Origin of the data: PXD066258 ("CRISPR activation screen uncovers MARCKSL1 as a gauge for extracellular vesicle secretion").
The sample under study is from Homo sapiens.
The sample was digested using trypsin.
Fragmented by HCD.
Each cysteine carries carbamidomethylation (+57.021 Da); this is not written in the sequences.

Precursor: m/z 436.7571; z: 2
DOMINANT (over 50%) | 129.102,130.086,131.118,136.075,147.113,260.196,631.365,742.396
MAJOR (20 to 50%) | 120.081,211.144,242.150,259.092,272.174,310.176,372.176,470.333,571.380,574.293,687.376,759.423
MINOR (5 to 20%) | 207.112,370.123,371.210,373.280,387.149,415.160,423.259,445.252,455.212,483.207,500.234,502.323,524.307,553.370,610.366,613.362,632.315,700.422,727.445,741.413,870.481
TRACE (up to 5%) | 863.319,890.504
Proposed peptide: LQEEIIK, 50% / LQEELLK, 50%
These differ only by I and L, which have the same mass.
Fragment matches, assuming the first:
129.102 y1-H2O
130.086 y1-NH3
147.113 y1
242.150 b2
259.092 EE internal
260.196 y2
371.210 y6-H2O^2+
372.176 EEI internal
373.280 y3
387.149 QEE internal
483.207 b4-NH3
500.234 b4
502.323 y4
631.365 y5
741.413 y6-H2O
742.396 y6-NH3
759.423 y6